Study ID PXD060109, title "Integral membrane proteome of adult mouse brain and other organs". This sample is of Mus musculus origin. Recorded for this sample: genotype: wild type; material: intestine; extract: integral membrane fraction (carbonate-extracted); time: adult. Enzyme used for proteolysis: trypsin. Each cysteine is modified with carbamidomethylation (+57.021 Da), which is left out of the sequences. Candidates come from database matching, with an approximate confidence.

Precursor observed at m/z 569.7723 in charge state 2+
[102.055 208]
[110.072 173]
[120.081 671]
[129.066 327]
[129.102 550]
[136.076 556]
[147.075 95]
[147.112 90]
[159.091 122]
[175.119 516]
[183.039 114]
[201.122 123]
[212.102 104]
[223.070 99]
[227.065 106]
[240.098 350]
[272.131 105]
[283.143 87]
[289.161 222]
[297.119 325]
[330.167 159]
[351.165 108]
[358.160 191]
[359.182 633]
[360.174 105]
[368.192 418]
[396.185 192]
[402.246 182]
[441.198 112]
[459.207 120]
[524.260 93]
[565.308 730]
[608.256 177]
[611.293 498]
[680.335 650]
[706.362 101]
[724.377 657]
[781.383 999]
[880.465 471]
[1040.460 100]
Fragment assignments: 175.119 y1, 289.161 y2, 402.246 y3, 565.308 y4, 680.335 y5, 781.383 y6, 358.160 b3, 459.207 b4, 272.131 y2-NH3, 227.065 b2-H2O, 441.198 b4-H2O, 102.055 a1, 330.167 a3, 136.076 imm. Y
Likeliest peptide: (+27.99)-TDLTDYLNR
Assignment confidence: 85%
Elemental formula: C48H75N13O19
Mass error: -0.1 ppm
Explained intensity: 42%
Backbone bonds with an ion: 6 of 8
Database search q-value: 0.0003
Protein's organism: Mus musculus
Neutral mass: 1137.530 Da